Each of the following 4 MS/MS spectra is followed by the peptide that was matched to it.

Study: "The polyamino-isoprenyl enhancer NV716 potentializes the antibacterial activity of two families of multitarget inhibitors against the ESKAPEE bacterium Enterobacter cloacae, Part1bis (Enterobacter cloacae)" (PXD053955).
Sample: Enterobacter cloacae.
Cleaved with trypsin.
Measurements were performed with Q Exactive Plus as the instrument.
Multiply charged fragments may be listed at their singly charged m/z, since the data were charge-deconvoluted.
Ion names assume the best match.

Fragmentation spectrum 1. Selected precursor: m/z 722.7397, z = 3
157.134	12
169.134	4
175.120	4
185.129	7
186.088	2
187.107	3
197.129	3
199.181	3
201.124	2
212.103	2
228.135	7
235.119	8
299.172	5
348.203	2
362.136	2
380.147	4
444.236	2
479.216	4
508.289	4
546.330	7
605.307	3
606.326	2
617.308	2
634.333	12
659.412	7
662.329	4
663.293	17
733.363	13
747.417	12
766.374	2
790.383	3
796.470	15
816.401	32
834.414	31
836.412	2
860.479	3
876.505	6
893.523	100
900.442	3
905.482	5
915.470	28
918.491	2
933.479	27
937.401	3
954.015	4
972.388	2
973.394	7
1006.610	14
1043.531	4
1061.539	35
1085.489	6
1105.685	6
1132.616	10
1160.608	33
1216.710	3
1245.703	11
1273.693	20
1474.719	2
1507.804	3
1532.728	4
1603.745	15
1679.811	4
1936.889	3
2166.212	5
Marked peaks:
546.330  y(5)
659.412  y(6) +I
796.470  y(7) +H
893.523  y(8) +P
1006.610  y(9) +I
1105.685  y(10) +V
605.307  b(5)
662.329  b(6) +G
733.363  b(7) +A
834.414  b(8) +T
933.479  b(9) +V
1061.539  b(10) +Q
1160.608  b(11) +V
1273.693  b(12) +I
1507.804  b(14) +PH
918.491  b(17)++ +ITN
954.015  b(18)++ +A
876.505  y(8)-NH3
1216.710  y(11)-NH3
816.401  b(8)-H2O
915.470  b(9)-H2O
1043.531  b(10)-H2O
634.333  a(6)
905.482  a(9)
1132.616  a(11)
1245.703  a(12)
2166.212  p
157.134  internal AI-CO
185.129  internal AI
186.088  internal NA
201.124  internal TV
228.135  internal VQ
235.119  internal PH
299.172  internal NAI
348.203  internal IPH
Putative peptide: RGDYLGATVQVIPHITNAIK
Posterior probability: 0.99
Other contenders: none in contention

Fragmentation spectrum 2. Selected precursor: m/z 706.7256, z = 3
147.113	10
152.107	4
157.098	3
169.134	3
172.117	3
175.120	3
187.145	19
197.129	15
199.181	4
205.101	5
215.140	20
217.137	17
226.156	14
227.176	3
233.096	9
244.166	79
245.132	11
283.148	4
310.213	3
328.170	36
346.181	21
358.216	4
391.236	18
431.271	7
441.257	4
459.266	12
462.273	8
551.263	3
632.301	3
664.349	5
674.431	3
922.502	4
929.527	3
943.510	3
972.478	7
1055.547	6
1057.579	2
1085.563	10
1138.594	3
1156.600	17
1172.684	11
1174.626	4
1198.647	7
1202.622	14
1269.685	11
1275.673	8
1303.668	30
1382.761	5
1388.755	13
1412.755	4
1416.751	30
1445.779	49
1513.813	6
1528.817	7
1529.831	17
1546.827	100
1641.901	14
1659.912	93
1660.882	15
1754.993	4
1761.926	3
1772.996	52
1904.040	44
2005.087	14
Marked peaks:
147.113  y(1) +K
244.166  y(2) +P
391.236  y(3) +F
462.273  y(4) +A
674.431  y(6) +VI
1172.684  y(10)
1388.755  y(12) +TD
1445.779  y(13) +G
1546.827  y(14) +T
1659.912  y(15) +L
1772.996  y(16) +L
1904.040  y(17) +M
2005.087  y(18) +T
215.140  b(2) +LT
346.181  b(3) +M
459.266  b(4) +L
226.156  y(2)-H2O
1528.817  y(14)-H2O
1641.901  y(15)-H2O
1754.993  y(16)-H2O
943.510  y(17)-H2O++
197.129  b(2)-H2O
328.170  b(3)-H2O
441.257  b(4)-H2O
1156.600  b(11)-NH3
187.145  a(2)
431.271  a(4)
199.181  internal LL-CO
205.101  internal TM-CO
217.137  internal ML-CO
227.176  internal LL
233.096  internal TM
245.132  internal ML
358.216  internal MLL
Putative peptide: LTMLLTGTDNIRDVIAFPK
Posterior probability: 0.99
Other contenders: none in contention

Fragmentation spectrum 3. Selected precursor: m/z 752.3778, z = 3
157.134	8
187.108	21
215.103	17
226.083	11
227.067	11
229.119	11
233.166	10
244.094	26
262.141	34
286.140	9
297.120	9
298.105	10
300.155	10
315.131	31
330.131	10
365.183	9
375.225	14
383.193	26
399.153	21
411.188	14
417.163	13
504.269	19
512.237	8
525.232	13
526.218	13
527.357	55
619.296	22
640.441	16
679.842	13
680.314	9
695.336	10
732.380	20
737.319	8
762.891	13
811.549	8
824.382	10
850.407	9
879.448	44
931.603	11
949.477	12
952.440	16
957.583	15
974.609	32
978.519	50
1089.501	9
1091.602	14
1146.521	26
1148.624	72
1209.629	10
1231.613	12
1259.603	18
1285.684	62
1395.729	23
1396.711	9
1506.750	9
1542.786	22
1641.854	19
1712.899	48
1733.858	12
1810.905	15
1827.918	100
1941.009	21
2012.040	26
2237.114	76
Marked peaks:
262.141  y(2) +DK
375.225  y(3) +I
504.269  y(4) +E
619.296  y(5) +D
732.380  y(6) +I
879.448  y(7) +F
978.519  y(8) +V
1091.602  y(9) +I
1148.624  y(10) +G
1285.684  y(11) +H
1542.786  y(13) +EQ
1641.854  y(14) +V
1712.899  y(15) +A
1827.918  y(16) +D
1941.009  y(17) +I
2012.040  y(18) +A
244.094  b(2) +QD
315.131  b(3) +A
1395.729  y(12)-H2O
1396.711  y(12)-NH3
762.891  y(13)-H2O++
1810.905  y(16)-NH3
226.083  b(2)-H2O
227.067  b(2)-NH3
297.120  b(3)-H2O
298.105  b(3)-NH3
411.188  b(4)-NH3
525.232  b(5)-H2O
526.218  b(5)-NH3
695.336  b(7)-H2O
824.382  b(8)-H2O
952.440  b(9)-H2O
1089.501  b(10)-H2O
1146.521  b(11)-H2O
1259.603  b(12)-H2O
679.842  b(13)-H2O++
1733.858  b(16)-H2O
229.119  internal ID
286.140  internal DAV
300.155  internal DAI
Putative peptide: QDAIDAVEQHGIVFIDEIDK
Posterior probability: 0.99
Other contenders: none in contention

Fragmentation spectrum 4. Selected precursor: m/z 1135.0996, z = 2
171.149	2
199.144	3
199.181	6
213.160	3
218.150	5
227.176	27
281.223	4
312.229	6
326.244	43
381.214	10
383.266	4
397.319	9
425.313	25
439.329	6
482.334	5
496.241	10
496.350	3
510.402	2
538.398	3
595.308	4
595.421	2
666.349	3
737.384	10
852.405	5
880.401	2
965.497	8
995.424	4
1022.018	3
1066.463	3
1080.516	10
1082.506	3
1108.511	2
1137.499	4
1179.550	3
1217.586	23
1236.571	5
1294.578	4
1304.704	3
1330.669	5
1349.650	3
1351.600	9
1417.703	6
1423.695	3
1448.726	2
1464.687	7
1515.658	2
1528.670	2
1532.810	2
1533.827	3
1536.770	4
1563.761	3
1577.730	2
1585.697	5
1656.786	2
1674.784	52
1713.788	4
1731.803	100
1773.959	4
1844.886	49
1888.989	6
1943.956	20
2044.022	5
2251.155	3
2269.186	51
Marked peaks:
218.150  y(2) +AK
381.214  y(3) +Y
496.241  y(4) +D
595.308  y(5) +V
666.349  y(6) +A
737.384  y(7) +A
852.405  y(8) +D
965.497  y(9) +L
1080.516  y(10) +D
1217.586  y(11) +H
1330.669  y(12) +I
1417.703  y(13) +S
1577.730  y(14) +C[Carbamidomethyl]
1674.784  y(15) +P
1731.803  y(16) +G
1844.886  y(17) +I
1943.956  y(18) +V
1022.018  y(19)++ +V
227.176  b(2) +LL
326.244  b(3) +V
425.313  b(4) +V
538.398  b(5) +I
595.421  b(6) +G
1304.704  b(12)
1532.810  b(14) +LD
1773.959  b(17) +AAV
1888.989  b(18) +D
1656.786  y(15)-H2O
1713.788  y(16)-H2O
199.181  a(2)
397.319  a(4)
510.402  a(5)
2269.186  p
171.149  internal VV-CO
199.144  internal VV
213.160  internal LV
312.229  internal LVV
1533.827  b(14) isotope
Putative peptide: LLVVIGPC[Carbamidomethyl]SIHDLDAAVDYAK
Posterior probability: 0.99
Other contenders: none in contention